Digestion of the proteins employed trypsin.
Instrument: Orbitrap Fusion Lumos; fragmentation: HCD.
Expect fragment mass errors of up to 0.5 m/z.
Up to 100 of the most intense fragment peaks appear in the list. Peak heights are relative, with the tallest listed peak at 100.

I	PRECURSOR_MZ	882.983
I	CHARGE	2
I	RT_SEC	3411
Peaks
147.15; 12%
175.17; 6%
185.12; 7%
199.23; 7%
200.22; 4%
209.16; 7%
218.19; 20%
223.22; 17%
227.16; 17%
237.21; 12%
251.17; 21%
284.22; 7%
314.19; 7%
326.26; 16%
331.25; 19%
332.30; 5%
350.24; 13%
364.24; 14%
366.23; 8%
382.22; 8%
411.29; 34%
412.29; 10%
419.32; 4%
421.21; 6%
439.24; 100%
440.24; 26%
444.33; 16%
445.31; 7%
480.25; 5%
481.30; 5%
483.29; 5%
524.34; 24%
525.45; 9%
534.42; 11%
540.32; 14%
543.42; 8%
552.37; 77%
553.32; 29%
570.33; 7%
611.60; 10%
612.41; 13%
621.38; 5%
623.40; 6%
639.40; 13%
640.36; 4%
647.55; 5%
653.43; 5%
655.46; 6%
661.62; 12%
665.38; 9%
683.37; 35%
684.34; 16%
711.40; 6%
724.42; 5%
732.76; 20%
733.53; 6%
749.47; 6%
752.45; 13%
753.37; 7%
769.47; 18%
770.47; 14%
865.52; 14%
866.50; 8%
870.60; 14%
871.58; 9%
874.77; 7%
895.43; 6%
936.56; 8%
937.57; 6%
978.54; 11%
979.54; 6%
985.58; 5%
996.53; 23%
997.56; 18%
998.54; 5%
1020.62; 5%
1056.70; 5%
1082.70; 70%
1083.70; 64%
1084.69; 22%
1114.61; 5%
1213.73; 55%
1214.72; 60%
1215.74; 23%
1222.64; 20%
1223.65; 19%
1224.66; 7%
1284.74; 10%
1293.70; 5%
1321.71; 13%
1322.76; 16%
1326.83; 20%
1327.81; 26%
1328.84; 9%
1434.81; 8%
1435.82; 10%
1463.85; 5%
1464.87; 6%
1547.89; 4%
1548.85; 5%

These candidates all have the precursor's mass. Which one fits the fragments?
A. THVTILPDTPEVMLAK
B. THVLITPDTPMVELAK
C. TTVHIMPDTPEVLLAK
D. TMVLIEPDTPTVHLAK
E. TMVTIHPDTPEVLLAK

C, sequence TTVHIMPDTPEVLLAK. Matched b and y ion counts: 12 for A, 10 for B, 24 for C, 8 for D and 19 for E.

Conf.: 99%
Ion assignments: b4 at 439.24; b5 at 552.37; y10 at 1082.70; y11 at 1213.73; b6 at 683.37; a4 at 411.29; b5 isotope at 553.32; b4 isotope at 440.24; a5 at 524.34; b9 at 996.53; y12 at 1326.83; y2 at 218.19; b11 at 1222.64; b11 isotope at 1223.65; y3 at 331.25; b9 isotope at 997.56; y7 at 769.47; b6 isotope at 684.34; y4 at 444.33; y8 at 870.60; a7 at 752.45; b12 at 1321.71; y1 at 147.15; b12++ at 661.62; b9-H2O at 978.54; b5-H2O at 534.42; y8 isotope at 871.58; b6-H2O at 665.38; b13 at 1434.81; y5 at 543.42; b2-H2O at 185.12; y3-NH3 at 314.19; b3-H2O at 284.22; b4-H2O at 421.21; b8 at 895.43; a2 at 175.17; y9 at 985.58; b14 isotope at 1548.85; y13 at 1463.85; a12 at 1293.70; b14 at 1547.89